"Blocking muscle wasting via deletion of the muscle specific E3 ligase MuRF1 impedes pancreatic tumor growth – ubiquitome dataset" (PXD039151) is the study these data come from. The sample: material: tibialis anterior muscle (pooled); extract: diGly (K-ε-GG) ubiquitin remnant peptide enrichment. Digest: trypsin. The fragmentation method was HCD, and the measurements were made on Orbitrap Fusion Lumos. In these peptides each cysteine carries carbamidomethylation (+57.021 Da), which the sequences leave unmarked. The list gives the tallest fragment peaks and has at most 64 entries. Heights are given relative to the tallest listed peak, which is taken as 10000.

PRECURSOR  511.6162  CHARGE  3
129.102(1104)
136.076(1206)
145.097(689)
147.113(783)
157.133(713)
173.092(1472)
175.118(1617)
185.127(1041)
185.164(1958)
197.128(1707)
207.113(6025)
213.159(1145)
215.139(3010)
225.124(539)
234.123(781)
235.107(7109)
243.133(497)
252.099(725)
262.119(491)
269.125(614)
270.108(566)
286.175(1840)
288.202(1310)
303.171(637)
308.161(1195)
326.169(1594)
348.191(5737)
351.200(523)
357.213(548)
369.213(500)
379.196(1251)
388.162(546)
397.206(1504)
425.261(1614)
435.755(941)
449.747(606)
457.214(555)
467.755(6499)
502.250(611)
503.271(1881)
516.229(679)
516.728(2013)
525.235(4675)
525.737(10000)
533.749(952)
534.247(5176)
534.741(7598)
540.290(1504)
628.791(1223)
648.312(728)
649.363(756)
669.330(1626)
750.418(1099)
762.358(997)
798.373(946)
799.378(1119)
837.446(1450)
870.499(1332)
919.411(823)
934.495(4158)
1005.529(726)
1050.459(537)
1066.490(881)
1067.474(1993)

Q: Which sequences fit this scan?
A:
* EITALAPSTM[+15.9949]K[+114.0429]IK: good
* EITALAPSTM[+15.9949]KIK[+114.0429]: speculative

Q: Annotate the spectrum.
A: 129.102: y1-H2O | 147.113: y1 | 215.139: a2 | 225.124: b2-H2O | 243.133: b2 | 286.175: internal ITA | 326.169: b3-H2O | 357.213: internal TALA | 369.213: internal LAPS | 397.206: b4-H2O | 435.755: y7-CH4SO^2 | 467.755: y7^2 | 503.271: y8^2 | 649.363: y4 | 750.418: y5 | 837.446: y6 | 870.499: y7-CH4SO | 934.495: y7 | 1005.529: y8

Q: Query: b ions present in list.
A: b2.